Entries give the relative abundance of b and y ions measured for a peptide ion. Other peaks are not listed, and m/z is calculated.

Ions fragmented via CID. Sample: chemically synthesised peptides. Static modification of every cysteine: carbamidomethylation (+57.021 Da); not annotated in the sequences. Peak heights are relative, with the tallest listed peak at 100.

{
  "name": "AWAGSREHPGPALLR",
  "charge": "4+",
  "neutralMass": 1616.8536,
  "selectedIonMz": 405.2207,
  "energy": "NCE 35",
  "peak_mz": [144.605,175.119,201.147,258.124,285.192,287.508,288.203,329.161,330.522,331.495,350.502,362.229,386.182,401.287,411.567,430.574,430.759,444.227,448.212,454.253,472.324,473.214,481.921,495.280,496.738,516.279,525.249,569.377,573.331,573.776,609.294,626.398,629.315,645.357,665.836,680.876,722.378,723.451,758.358,895.417],
  "rel": [1,1,1,18,7,1,2,1,1,1,3,29,2,1,1,6,6,1,17,100,1,1,1,1,1,24,6,4,1,1,3,1,1,1,1,1,1,1,1,1],
  "label": ["y2 2+","y1","y3 2+","b2","y5 2+","y8 3+","y2","b3","y9 3+","b9 3+","b10 3+","y7 2+","b4","y3","y11 3+","y12 3+","y8 2+","b13 3+","b8 2+","y13 3+","y4","b5","b14 3+","y9 2+","b9 2+","y14 3+","b10 2+","y5","y10 2+","b11 2+","b12 2+","y6","b6","y12 2+","b13 2+","y13 2+","b14 2+","y7","b7","b8"]
}

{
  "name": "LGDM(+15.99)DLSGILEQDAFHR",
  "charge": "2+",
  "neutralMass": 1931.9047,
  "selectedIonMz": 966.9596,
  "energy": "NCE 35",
  "peak_mz": [286.140,312.178,433.175,459.246,508.251,530.283,548.202,593.304,645.310,661.286,693.362,748.318,750.876,773.369,805.340,824.393,879.904,881.907,902.411,910.418,918.424,1015.496,1031.508,1128.580,1160.550,1185.601,1272.633,1288.609,1385.717,1403.636,1474.673,1500.744,1621.741,1647.780,1758.800],
  "rel": [1,14,7,18,5,42,26,11,28,15,15,10,6,47,11,43,9,18,100,18,32,96,11,20,11,58,66,8,31,23,9,9,4,1,10],
  "label": ["b3","y2","b4","y3","y8 2+","y4","b5","y10 2+","y5","b6","y12 2+","b7","y13 2+","y6","b8","y14 2+","b16 2+","y15 2+","y7","y16 2+","b9","y8","b10","y9","b11","y10","y11","b12","y12","b13","b14","y13","b15","y14","b16"]
}

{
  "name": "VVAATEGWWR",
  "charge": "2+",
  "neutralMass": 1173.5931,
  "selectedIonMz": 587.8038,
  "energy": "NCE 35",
  "peak_mz": [175.119,199.144,270.181,341.218,361.198,367.174,417.698,442.266,453.217,488.735,538.270,547.278,571.309,604.299,628.330,733.342,814.409,834.389,905.426,976.464,1000.489,1075.532],
  "rel": [2,18,13,11,20,1,2,7,1,20,4,11,20,42,5,27,13,48,25,100,7,1],
  "label": ["y1","b2","b3","b4","y2","y5 2+","y6 2+","b5","y7 2+","y8 2+","y9 2+","y3","b6","y4","b7","y5","b8","y6","y7","y8","b9","y9"]
}

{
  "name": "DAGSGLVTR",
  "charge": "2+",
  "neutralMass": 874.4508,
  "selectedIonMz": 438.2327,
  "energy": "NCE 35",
  "peak_mz": [175.119,187.071,244.093,273.174,276.167,316.690,331.125,345.201,375.235,380.719,388.146,488.319,501.230,545.341,600.299,632.373,689.394,701.346,760.431],
  "rel": [7,31,10,1,25,2,35,8,54,3,7,15,25,65,14,24,100,6,1],
  "label": ["y1","b2","b3","y5 2+","y2","y6 2+","b4","y7 2+","y3","y8 2+","b5","y4","b6","y5","b7","y6","y7","b8","y8"]
}

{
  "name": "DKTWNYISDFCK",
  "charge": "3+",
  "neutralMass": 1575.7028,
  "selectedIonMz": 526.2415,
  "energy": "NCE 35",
  "peak_mz": [154.075,173.092,244.129,266.132,285.123,307.143,323.153,328.639,345.177,385.181,404.685,454.212,461.227,466.713,504.743,562.256,569.239,635.791,645.299,656.271,667.298,715.806,731.345,769.355,808.362,921.446,932.418],
  "rel": [1,1,4,2,1,1,2,15,2,22,24,8,81,5,20,4,9,2,9,100,7,5,1,24,33,7,1],
  "label": ["y2 2+","b3 2+","b2","b4 2+","y4 2+","y2","b5 2+","y5 2+","b3","y6 2+","b6 2+","y3","b7 2+","y7 2+","b8 2+","b9 2+","y4","b10 2+","b5","y5","y10 2+","b11 2+","y11 2+","y6","b6","b7","y7"]
}

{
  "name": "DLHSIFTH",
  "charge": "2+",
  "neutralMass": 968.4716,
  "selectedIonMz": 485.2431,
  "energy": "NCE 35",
  "peak_mz": [156.077,227.108,229.118,257.124,259.142,357.184,366.177,371.188,404.193,427.730,453.209,517.277,566.293,604.309,713.362,741.368,814.409],
  "rel": [11,1,2,4,1,1,20,100,8,30,7,7,4,40,4,9,10],
  "label": ["y1","b4 2+","b2","y2","y4 2+","b6 2+","b3","y6 2+","y3","y7 2+","b4","y4","b5","y5","b6","y6","b7"]
}

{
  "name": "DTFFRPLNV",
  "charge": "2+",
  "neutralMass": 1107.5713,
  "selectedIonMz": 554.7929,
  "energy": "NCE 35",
  "peak_mz": [217.082,232.129,334.164,345.213,364.150,373.221,439.232,442.266,446.756,496.253,511.219,598.367,667.320,745.436,764.373,877.457,892.504,991.500,993.552],
  "rel": [11,10,1,1,10,1,2,62,49,100,13,34,62,59,1,25,41,12,2],
  "label": ["b2","y2","b5 2+","y3","b3","y6 2+","b7 2+","y4","y7 2+","b8 2+","b4","y5","b5","y6","b6","b7","y7","b8","y8"]
}

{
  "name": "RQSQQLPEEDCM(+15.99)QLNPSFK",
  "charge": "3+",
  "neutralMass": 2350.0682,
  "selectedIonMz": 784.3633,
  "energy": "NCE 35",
  "peak_mz": [294.181,353.200,371.204,372.199,381.213,417.229,419.730,478.266,484.251,490.747,500.258,548.773,570.762,592.309,606.286,628.276,628.316,686.302,692.797,705.393,741.400,757.319,759.819,805.845,823.849,833.452,838.453,862.387,880.391,926.416,937.412,967.496,980.487,985.938,990.445,1029.454,1033.962,1096.538,1097.991,1102.989,1140.518,1211.565,1255.545,1371.596,1384.587,1513.630,1518.631,1610.682,1646.690,1759.774],
  "rel": [3,1,3,1,3,1,1,74,2,3,3,2,4,30,2,16,16,4,3,11,55,1,6,52,13,4,1,8,31,1,100,5,3,3,1,6,1,4,3,16,2,2,3,1,1,1,1,3,1,1],
  "label": ["y2","y6 2+","b6 2+","b3","y3","y7 2+","b7 2+","y4","b8 2+","y8 2+","b4","b9 2+","y9 2+","y5","b10 2+","y10 2+","b5","b11 2+","y11 2+","y6","b6","y12 2+","b12 2+","y13 2+","b13 2+","y7","b7","y14 2+","b14 2+","y15 2+","b15 2+","b8","y8","b16 2+","y16 2+","b17 2+","y17 2+","b9","y18 2+","b18 2+","y9","b10","y10","b11","y11","y12","b12","y13","b13","b14"]
}

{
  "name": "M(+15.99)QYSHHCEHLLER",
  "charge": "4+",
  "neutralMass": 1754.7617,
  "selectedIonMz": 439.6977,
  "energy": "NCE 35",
  "peak_mz": [152.584,175.119,209.126,223.134,265.668,266.149,267.443,276.101,304.162,319.492,332.131,334.198,365.178,398.719,400.661,409.487,410.865,417.246,439.165,447.182,478.735,480.676,494.230,526.197,527.891,530.330,536.916,545.197,547.264,613.727,615.793,659.309,663.255,667.389,670.269,726.811,740.841,791.332,796.431,800.314,956.462,960.345,1089.388,1093.521],
  "rel": [1,3,1,1,7,2,1,4,7,1,3,2,31,3,6,7,8,100,1,2,7,1,95,1,3,7,8,6,14,19,2,1,3,1,2,1,1,1,1,1,1,1,1,1],
  "label": ["y2 2+","y1","y3 2+","y5 3+","y4 2+","y6 3+","b6 3+","b2","y2","y7 3+","b5 2+","y5 2+","y8 3+","y6 2+","b6 2+","b9 3+","y9 3+","y3","b3","b10 3+","y7 2+","b7 2+","y11 3+","b4","b12 3+","y4","y12 3+","b8 2+","y8 2+","b9 2+","y9 2+","y10 2+","b5","y5","b10 2+","b11 2+","y11 2+","b12 2+","y6","b6","y7","b7","b8","y8"]
}

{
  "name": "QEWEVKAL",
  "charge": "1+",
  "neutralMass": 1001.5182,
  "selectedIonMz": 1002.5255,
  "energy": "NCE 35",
  "peak_mz": [331.234,430.302,444.188,559.345,573.230,672.299,745.424,800.394,871.431,874.467],
  "rel": [16,16,7,4,27,68,29,22,100,2],
  "label": ["y3","y4","b3","y5","b4","b5","y6","b6","b7","y7"]
}

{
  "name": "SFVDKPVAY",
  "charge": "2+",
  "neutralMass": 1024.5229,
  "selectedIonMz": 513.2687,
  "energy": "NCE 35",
  "peak_mz": [182.081,235.108,253.118,289.153,289.171,334.176,352.187,387.213,396.219,422.732,449.203,449.239,469.753,577.298,577.334,674.351,692.361,773.419,791.430,844.456,938.498],
  "rel": [17,43,10,5,5,14,1,1,10,3,10,10,2,9,9,1,46,19,100,43,1],
  "label": ["y1","b2","y2","b5 2+","y5 2+","b3","y3","b7 2+","y7 2+","b8 2+","b4","y4","y8 2+","b5","y5","b6","y6","b7","y7","b8","y8"]
}

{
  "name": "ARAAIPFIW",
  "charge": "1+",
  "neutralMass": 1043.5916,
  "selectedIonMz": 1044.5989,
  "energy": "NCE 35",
  "peak_mz": [299.183,318.181,370.220,465.250,483.304,562.302,580.357,675.386,727.425,746.424,817.461,840.509,973.562],
  "rel": [3,11,17,2,43,56,3,4,53,1,2,100,4],
  "label": ["b3","y2","b4","y3","b5","y4","b6","y5","b7","y6","y7","b8","y8"]
}

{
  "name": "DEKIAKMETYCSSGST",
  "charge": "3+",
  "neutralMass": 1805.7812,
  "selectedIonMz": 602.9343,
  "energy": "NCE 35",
  "peak_mz": [187.090,207.098,245.077,264.119,279.150,343.198,351.151,373.172,408.718,438.183,473.239,486.256,523.763,557.293,605.295,661.274,685.310,685.388,717.816,728.826,761.277,772.342,781.863,800.853,816.428,844.369,846.384,862.325,945.471,991.367,1046.519,1122.408,1209.582,1369.613,1456.645],
  "rel": [1,1,2,1,1,1,1,10,1,4,5,6,4,13,1,1,20,20,3,16,2,27,6,25,1,100,4,2,1,1,1,1,1,1,1],
  "label": ["b3 2+","y2","b2","y3","b5 2+","b6 2+","y4","b3","b7 2+","y5","b8 2+","b4","b9 2+","b5","b10 2+","y12 2+","b11 2+","b6","y13 2+","b12 2+","y7","b13 2+","y14 2+","b14 2+","b7","b15 2+","y15 2+","y8","b8","y9","b9","y10","b10","b11","b12"]
}